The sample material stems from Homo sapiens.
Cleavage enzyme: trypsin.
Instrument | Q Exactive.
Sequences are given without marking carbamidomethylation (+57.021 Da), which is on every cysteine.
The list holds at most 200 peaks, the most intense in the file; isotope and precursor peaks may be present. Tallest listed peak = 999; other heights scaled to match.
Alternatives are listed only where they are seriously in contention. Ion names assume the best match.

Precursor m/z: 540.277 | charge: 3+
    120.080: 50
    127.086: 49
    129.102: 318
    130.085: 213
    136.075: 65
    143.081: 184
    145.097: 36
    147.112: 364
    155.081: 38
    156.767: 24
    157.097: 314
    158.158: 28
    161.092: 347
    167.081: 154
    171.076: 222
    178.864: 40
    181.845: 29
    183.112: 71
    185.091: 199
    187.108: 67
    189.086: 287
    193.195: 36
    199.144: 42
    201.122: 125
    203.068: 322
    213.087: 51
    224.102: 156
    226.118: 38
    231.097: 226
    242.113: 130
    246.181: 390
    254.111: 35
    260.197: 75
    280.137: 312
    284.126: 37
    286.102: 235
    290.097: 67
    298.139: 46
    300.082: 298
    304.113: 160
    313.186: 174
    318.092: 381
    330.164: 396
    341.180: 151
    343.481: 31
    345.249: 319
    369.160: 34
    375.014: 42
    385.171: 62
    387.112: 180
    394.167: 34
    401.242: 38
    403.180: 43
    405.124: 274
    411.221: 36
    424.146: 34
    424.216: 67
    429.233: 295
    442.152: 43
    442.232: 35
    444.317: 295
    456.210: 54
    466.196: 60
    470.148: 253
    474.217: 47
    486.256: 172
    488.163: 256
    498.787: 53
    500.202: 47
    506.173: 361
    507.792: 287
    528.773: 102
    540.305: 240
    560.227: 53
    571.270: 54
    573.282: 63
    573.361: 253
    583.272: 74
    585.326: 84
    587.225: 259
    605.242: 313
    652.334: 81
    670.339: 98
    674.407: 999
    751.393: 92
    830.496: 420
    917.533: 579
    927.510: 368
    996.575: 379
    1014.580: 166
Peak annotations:
129.10	y1-H2O+
130.09	y1-NH3+
147.11	y1+
157.10	internal GV
161.09	a2+
167.08	internal PS-H2O
171.08	b2-H2O+
183.11	internal VT-H2O
185.09	internal PS
189.09	b2+
199.14	internal VV
201.12	internal VT
203.07	internal SD
213.09	internal TE-H2O
224.10	internal PSG-H2O
231.10	internal TE
242.11	internal PSG
246.18	y2+
286.10	b3-H2O+
290.10	internal SDS
300.08	internal DSD-H2O
304.11	b3+
318.09	internal DSD
330.16	internal VTE
341.18	internal VPSG
345.25	y3+
405.12	internal SDSD
429.23	internal VTEV
442.23	internal PSGVT
444.32	y4+
488.16	b5-H2O+
498.79	y10-H2O++
506.17	b5+
507.79	y10++
571.27	internal PSGVTE
573.36	y5+
587.23	b6-H2O+
605.24	b6+
674.41	y6+
830.50	y8+
917.53	y9+
996.58	y10-H2O+
1014.58	y10+
Best candidate: TSDSDVPSGVTEVVVK
Confidence: confident
PTMs: none; Monoisotopic mass: 1617.8097 Da; Intensity explained: 74%; Backbone bonds with an ion: 12 of 15; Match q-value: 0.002; From protein: Clusterin (CLU, P10909); Residues: 393-408; Species: Homo sapiens; Neutral mass: 1617.809 Da; Order not fixed by the main ion series: T1-S2, S4-D5, G9-V10